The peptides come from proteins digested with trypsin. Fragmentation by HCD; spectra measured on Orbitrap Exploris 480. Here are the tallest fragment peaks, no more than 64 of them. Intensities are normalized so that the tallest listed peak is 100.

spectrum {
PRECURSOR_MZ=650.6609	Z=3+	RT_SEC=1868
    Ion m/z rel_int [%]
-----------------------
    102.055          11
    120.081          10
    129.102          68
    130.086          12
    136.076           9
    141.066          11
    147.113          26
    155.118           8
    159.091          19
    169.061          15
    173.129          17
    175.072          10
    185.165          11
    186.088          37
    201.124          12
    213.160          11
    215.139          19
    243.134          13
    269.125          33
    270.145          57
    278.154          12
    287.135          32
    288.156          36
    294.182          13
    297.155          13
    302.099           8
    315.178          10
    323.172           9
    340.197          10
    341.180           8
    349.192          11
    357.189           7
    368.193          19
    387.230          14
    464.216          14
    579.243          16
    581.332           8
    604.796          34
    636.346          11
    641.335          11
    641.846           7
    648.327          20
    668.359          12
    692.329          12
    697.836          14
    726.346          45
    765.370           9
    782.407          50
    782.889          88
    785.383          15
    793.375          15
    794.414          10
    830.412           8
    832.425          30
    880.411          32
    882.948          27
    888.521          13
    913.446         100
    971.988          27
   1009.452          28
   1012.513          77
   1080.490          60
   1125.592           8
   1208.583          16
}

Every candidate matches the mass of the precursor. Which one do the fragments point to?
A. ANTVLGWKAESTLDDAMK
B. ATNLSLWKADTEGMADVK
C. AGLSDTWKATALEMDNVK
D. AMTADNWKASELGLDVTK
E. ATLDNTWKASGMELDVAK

A - ANTVLGWKAESTLDDAMK. Matched b and y ions per candidate: 19 for A, 3 for B, 1 for C, 1 for D and 1 for E.

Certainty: confident
Identified fragments: y(1) at 147.11; y(2) at 278.15; y(3) at 349.19; y(4) at 464.22; y(5) at 579.24; y(6) at 692.33; y(7) at 793.38; y(8) at 880.41; y(9) at 1009.45; y(10) at 1080.49; y(11) at 1208.58; y(11)^2 at 604.80; y(12)^2 at 697.84; y(13)^2 at 726.35; y(14)^2 at 782.89; y(15)^2 at 832.43; y(16)^2 at 882.95; b(2) at 186.09; b(3) at 287.14; y(1)-18 at 129.10; y(1)-17 at 130.09; b(2)-17 at 169.06; b(3)-18 at 269.13; b(4)-18 at 368.19; int(TV-28) at 173.13; int(VL-28) at 185.17; int(TV) at 201.12; int(VL) at 213.16; int(TL) at 215.14; int(DDA) at 302.10; immonium E at 102.06; immonium W at 159.09
Likely also present: SSIVMNSSSLFK, charge 2, m/z 650.34; its peaks: b(2) at 175.07; b(3) at 288.16; y(2) at 294.18; y(5) at 581.33; y(6) at 668.36; y(7) at 782.41; y(8) at 913.45; y(9) at 1012.51; y(10) at 1125.59